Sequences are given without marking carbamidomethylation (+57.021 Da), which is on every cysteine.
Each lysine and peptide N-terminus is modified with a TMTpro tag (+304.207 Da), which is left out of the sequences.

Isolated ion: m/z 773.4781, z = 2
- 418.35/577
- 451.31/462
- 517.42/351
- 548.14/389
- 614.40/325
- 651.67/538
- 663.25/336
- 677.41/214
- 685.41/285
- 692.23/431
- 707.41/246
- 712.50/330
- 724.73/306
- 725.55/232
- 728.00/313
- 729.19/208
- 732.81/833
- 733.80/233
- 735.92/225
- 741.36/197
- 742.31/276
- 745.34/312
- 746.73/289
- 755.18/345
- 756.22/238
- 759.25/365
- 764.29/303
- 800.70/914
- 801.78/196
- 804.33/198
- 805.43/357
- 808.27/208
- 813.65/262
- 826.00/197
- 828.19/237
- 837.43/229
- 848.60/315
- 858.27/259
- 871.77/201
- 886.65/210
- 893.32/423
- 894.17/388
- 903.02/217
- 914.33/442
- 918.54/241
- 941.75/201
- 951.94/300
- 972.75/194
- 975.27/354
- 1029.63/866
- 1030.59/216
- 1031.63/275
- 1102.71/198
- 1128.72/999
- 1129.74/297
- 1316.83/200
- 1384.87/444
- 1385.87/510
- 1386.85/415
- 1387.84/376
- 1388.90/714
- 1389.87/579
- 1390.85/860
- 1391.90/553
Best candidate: LVGCALLALGVR
Confidence: 99%
Modified residues: only the fixed ones
Elemental formula: C63[13C]7H125N17[15N]2O17S
Calculated mass: 1544.9397 Da
Explained intensity: 21%
Bonds covered: 7 of 11
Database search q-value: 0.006
Protein match: Guided entry of tail-anchored proteins factor CAMLG (CAMLG, P49069)
Order taken from the database: C4-A5, L9-R12
Matched peaks: 418.35 b1, 517.42 b2, 764.29 prec-H2O++, 805.43 b5, 918.54 b6, 972.75 y9, 1029.63 y10, 1030.59 y10 M+1, 1031.63 b7, 1102.71 b8, 1128.72 y11, 1129.74 y11 M+1

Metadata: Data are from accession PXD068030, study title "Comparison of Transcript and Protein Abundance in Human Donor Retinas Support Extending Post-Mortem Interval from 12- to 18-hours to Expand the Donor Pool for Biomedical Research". The analysed material came from Homo sapiens. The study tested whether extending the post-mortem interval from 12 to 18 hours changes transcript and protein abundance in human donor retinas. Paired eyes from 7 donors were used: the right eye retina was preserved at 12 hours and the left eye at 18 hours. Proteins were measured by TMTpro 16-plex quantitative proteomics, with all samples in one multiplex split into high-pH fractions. Conditions of this sample: material: retina (macular punch inferior to fovea); mixed in multiplex: post-mortem interval 12 h and 18 h, 7 donors; fraction: high pH fraction 40% acetonitrile. For digestion, trypsin was used. The spectra come from Orbitrap Eclipse, and fragmentation was by CID. Fragment m/z values are accurate only to about 0.5.